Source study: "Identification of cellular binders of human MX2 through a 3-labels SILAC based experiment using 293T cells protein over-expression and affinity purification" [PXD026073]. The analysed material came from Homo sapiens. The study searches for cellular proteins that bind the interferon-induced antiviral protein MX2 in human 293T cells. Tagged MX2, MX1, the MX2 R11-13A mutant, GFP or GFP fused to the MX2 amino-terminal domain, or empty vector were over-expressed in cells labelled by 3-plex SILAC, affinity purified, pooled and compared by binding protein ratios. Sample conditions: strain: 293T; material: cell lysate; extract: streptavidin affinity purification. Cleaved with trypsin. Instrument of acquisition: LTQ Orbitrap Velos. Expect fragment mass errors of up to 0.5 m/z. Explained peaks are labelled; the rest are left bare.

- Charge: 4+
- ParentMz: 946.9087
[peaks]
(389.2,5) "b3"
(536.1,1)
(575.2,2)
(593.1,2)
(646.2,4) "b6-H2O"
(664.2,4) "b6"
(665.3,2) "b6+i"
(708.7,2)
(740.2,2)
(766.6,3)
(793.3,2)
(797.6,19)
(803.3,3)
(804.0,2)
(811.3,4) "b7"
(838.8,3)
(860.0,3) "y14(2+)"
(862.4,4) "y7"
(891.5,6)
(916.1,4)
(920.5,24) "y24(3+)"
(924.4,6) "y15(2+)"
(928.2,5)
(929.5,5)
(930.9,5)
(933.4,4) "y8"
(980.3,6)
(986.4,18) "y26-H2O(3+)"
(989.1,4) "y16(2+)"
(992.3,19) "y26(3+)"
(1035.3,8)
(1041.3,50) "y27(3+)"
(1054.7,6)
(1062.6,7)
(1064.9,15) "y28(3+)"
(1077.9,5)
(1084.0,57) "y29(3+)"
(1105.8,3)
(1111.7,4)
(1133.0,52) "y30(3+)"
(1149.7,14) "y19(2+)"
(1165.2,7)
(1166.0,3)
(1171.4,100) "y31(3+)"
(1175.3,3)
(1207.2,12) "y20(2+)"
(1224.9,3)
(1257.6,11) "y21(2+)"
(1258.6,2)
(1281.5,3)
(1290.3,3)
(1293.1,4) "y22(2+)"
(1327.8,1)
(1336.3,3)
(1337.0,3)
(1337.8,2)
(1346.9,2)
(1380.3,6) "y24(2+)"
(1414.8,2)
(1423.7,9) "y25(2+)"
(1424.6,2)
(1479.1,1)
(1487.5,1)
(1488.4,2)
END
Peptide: SWDFGAFQSSSATDSSM[+15.9949]EEIFQHLM[+15.9949]AYHQEASK, 98%
PTMs: oxidation on M17 and oxidation on M25 | Chemical formula: C164H234N42O58S2 | Share of listed intensity explained: 75%